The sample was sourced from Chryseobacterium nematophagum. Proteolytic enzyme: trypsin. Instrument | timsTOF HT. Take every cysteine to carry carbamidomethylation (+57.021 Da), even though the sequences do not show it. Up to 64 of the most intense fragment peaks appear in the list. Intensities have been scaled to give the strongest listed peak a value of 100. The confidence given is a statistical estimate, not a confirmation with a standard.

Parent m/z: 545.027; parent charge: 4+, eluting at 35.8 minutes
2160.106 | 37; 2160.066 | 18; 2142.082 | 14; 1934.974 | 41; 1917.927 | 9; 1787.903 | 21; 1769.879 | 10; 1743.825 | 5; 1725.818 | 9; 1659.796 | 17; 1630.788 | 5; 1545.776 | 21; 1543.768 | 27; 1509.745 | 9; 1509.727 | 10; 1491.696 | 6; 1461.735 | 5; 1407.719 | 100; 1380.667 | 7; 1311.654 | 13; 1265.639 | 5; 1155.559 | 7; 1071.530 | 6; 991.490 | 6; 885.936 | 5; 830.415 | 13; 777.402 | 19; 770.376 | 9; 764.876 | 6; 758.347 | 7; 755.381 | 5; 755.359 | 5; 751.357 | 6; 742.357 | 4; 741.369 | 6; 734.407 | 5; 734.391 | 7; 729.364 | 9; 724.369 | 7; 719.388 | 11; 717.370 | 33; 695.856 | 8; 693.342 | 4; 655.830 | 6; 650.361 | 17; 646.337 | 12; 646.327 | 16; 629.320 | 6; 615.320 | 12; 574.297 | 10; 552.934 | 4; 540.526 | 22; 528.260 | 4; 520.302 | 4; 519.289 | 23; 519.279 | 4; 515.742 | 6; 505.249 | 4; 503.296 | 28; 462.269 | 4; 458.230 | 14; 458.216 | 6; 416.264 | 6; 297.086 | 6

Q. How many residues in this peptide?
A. 17 residues long.

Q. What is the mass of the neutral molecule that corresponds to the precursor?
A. Multiplying (m/z − 1.00728) by 4 gives a neutral mass of 2176.079 Da.

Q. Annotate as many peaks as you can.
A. 416.264 y3+ | 503.296 y4+ | 528.260 int(FKDH) | 540.526 precursor-H2O++++ | 615.320 b5-H2O+ | 629.320 int(PNRFN) | 650.361 y5+ | 655.830 y10++ | 695.856 y11-NH3++ | 755.359 b12-H2O++ | 770.376 b6+ | 830.415 y13++ | 885.936 y14-NH3++ | 1380.667 b11-H2O+ | 1407.719 y11+ | 1509.727 b12-H2O+ | 1659.796 y13+ | 1743.825 b14-H2O+ | 1769.879 y14-H2O+ | 1787.903 y14+ | 1917.927 y15-NH3+ | 1934.974 y15+

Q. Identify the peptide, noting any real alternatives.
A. ELFKDHPNRFNEFSLQR
How sure: confident, 99%